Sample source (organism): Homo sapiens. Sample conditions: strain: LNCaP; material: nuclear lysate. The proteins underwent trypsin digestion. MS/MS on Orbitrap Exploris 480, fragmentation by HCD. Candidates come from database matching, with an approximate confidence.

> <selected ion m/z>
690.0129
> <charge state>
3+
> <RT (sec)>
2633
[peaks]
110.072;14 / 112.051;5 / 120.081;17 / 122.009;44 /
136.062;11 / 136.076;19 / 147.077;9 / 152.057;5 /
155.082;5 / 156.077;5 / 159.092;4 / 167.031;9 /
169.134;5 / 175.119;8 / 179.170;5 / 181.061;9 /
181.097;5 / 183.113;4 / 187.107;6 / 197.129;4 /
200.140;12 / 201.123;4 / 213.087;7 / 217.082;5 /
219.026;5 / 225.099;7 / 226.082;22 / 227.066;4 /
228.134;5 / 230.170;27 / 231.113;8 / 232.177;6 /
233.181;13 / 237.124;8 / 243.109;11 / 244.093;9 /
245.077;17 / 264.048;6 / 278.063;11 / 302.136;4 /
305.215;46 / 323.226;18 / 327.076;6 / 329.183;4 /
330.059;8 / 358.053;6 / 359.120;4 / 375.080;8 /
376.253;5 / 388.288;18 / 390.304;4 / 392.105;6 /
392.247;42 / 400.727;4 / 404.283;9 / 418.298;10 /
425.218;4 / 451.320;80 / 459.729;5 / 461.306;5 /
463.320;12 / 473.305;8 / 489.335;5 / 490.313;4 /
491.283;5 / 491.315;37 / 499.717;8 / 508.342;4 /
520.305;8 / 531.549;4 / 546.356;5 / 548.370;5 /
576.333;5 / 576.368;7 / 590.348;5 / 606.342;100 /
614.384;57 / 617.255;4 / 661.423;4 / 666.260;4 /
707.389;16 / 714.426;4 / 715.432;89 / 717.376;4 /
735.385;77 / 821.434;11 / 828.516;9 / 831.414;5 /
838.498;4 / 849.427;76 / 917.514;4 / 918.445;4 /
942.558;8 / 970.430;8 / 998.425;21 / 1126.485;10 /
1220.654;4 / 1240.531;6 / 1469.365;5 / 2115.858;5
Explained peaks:
606.342: b3
715.432: y3
451.320: y1
735.385: b4
849.427: b5
614.384: y2
305.215: whole tag
392.247: b1
491.315: b2
226.082: int. EN-H2O
998.425: b6
136.076: Y immonium
245.077: int. DE
707.389: a4
200.140: int. NI-CO
463.320: a2
821.434: a5
278.063: int. C[Methylthio]Q
243.109: int. QN
1126.485: b7
244.093: int. EN
828.516: y4
473.305: b2-H2O
970.430: a6
942.558: y5
392.105: int. NC[Methylthio]Q
264.048: int. NC[Methylthio]
1240.531: b8
217.082: int. DE-CO
831.414: b5-H2O
228.134: int. NI
359.120: int. DEN
227.066: int. DE-H2O
717.376: b4-H2O
329.183: int. NIT
Peptide call: [TMTpro]-SVDENC[Methylthio]QNITYK[TMTpro] (prob. 99%)
Modifications: a TMTpro tag on the N-terminus, methylthio (MMTS) blocking on C6 and a TMTpro tag on K12 | Chemical formula: C75[13C]14H144N18[15N]4O29S2 | Precursor error: -4.5 ppm | Matched intensity: 64% | Bonds covered: 11 of 11 | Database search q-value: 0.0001 | Taxon: Homo sapiens